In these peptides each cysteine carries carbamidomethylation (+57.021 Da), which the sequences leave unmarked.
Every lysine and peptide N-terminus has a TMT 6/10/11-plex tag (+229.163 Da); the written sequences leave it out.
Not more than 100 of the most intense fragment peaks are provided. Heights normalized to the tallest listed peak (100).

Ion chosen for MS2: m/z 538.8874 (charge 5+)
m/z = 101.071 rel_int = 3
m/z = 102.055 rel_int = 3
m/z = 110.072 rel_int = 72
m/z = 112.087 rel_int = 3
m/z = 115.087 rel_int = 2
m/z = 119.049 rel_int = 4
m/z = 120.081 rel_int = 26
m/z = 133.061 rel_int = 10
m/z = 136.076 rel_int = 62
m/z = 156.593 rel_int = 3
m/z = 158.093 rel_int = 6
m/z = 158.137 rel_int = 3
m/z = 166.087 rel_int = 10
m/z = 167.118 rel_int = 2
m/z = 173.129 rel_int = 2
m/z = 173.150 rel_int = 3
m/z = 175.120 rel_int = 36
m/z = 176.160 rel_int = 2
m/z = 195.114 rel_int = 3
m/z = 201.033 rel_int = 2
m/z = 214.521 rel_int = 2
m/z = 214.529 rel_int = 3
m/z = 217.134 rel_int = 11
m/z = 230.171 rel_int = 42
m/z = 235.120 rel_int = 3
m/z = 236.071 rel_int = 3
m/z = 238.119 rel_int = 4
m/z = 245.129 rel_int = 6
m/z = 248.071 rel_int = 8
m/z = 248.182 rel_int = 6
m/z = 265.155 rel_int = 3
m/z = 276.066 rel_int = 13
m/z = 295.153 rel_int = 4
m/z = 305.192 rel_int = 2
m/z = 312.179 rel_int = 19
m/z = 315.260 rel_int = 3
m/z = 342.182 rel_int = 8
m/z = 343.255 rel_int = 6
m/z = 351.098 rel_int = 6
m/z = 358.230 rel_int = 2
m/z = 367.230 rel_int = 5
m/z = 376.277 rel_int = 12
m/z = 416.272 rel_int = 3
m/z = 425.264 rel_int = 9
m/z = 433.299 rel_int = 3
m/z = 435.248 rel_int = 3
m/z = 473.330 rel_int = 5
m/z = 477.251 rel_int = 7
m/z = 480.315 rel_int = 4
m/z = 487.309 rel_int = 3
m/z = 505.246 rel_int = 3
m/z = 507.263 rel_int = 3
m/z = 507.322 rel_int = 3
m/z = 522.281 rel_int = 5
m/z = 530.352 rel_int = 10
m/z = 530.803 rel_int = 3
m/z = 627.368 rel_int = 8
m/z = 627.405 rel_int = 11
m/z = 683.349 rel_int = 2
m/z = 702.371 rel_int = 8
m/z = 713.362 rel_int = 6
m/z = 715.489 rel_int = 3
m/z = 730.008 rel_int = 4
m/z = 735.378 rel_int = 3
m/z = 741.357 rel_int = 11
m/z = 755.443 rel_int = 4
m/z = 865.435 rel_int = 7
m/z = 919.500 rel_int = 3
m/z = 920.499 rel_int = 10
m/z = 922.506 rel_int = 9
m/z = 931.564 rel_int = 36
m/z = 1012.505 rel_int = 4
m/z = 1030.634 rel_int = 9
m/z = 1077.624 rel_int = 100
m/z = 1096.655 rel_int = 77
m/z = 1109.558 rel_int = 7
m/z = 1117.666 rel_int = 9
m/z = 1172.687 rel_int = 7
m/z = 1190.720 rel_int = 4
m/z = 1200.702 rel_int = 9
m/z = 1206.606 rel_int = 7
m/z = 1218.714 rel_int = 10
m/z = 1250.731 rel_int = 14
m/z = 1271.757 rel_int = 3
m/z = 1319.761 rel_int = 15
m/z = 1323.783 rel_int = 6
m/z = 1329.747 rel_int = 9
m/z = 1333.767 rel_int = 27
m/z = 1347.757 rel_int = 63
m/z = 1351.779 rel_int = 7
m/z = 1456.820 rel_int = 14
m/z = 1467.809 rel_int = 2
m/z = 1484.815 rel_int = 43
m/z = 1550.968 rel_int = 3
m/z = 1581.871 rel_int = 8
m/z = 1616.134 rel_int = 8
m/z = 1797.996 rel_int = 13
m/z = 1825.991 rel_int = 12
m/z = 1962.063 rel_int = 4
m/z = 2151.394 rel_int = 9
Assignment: QKTDVSTEHPPFYYNIHR
Confidence in the match: high, 99%
Runners-up: none
Chemical formula: C117[13C]8H186N30[15N]2O34
Calculated monoisotopic mass: 2689.4018 Da
Error: -0.4 ppm
Share of listed intensity explained: 55%
Backbone bonds with an ion: 15 of 17
Source protein: tRNA (guanine(27)-N(2))-dimethyltransferase (TRMT1L, Q7Z2T5)
Residues: 623-640
Precursor neutral mass: 2689.401 Da
Residues the ladder does not order: T3-D4, Y14-N15
Annotation: 175.120 = y1; 312.179 = y2; 156.593 = y2²⁺; 425.264 = y3; 702.371 = y5; 865.435 = y6; 1012.505 = y7; 1109.558 = y8; 1206.606 = y9; 358.230 = b1; 715.489 = b2; 931.564 = b4; 1030.634 = b5; 1117.666 = b6; 1218.714 = b7; 1347.757 = b8; 1484.815 = b9; 1581.871 = b10; 1825.991 = b12; 158.093 = y1-NH3; 295.153 = y2-NH3; 522.281 = y4-NH3; 1200.702 = b7-H2O; 1329.747 = b8-H2O; 1190.720 = a7; 1319.761 = a8; 1456.820 = a9; 1797.996 = a12; 167.118 = int(PP-CO); 195.114 = int(PP); 217.134 = int(PF-CO); 235.120 = int(HP); 245.129 = int(PF); 342.182 = int(PPF); 505.246 = int(PPFY); 101.071 = Imm-Q; 102.055 = Imm-E; 110.072 = Imm-H; 112.087 = Imm-R-NH3; 120.081 = Imm-F; 136.076 = Imm-Y; 230.171 = cleaved tag

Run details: Sample from Homo sapiens. The sample: strain: iPSC line with NKX2-1 GFP and SFTPC tdTomato reporters; material: iPSC-derived alveolar epithelial type 2 cells; genotype: doxycycline-inducible KRAS G12D in AAVS1; extract: whole proteome; tmt mix: doxycycline vs vehicle. Digestion was done with trypsin. The spectra were recorded on Q Exactive HF-X. Processing: isotope clusters collapsed and converted to charge 1; other peaks left as measured.